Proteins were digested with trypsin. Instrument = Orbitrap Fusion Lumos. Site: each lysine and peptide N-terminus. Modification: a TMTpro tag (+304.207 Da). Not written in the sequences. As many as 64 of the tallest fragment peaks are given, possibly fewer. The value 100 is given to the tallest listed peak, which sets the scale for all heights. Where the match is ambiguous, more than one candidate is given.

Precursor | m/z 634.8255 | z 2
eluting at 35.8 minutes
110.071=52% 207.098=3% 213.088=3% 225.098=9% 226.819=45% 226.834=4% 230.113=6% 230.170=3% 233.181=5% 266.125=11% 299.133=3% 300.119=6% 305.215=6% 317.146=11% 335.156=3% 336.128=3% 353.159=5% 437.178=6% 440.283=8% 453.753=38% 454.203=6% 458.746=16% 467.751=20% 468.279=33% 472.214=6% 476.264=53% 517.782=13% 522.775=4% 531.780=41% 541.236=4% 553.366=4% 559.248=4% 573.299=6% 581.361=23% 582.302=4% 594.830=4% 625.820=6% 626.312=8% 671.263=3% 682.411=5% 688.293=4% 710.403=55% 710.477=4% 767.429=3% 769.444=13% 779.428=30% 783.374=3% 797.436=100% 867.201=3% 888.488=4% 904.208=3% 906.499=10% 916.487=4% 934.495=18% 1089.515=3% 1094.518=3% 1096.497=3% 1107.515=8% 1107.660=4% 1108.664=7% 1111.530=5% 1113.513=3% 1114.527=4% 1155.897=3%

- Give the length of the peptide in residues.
  8 residues.

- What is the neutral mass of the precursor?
  Applying (m/z − 1.00728) × 2 yields 1267.636 Da.

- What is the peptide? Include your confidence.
  YIESHQTS (0.99)

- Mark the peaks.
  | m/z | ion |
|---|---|
| 110.071 | imm H |
| 207.098 | y2 |
| 225.098 | int SH |
| 230.113 | int QT |
| 266.125 | int HQ |
| 305.215 | whole tag |
| 317.146 | y3-H2O |
| 335.156 | y3 |
| 353.159 | int SHQ |
| 440.283 | a1 |
| 454.203 | y4-H2O |
| 458.746 | b5-H2O^2 |
| 467.751 | b5^2 |
| 468.279 | b1 |
| 472.214 | y4 |
| 522.775 | b6-H2O^2 |
| 531.780 | b6^2 |
| 541.236 | y5-H2O |
| 553.366 | a2 |
| 559.248 | y5 |
| 573.299 | b7-H2O^2 |
| 581.361 | b2 |
| 582.302 | b7^2 |
| 625.820 | prec-H2O^2 |
| 626.312 | prec-NH3^2 |
| 671.263 | y6-NH3 |
| 682.411 | a3 |
| 688.293 | y6 |
| 710.403 | b3 |
| 769.444 | a4 |
| 779.428 | b4-H2O |
| 797.436 | b4 |
| 906.499 | a5 |
| 916.487 | b5-H2O |
| 934.495 | b5 |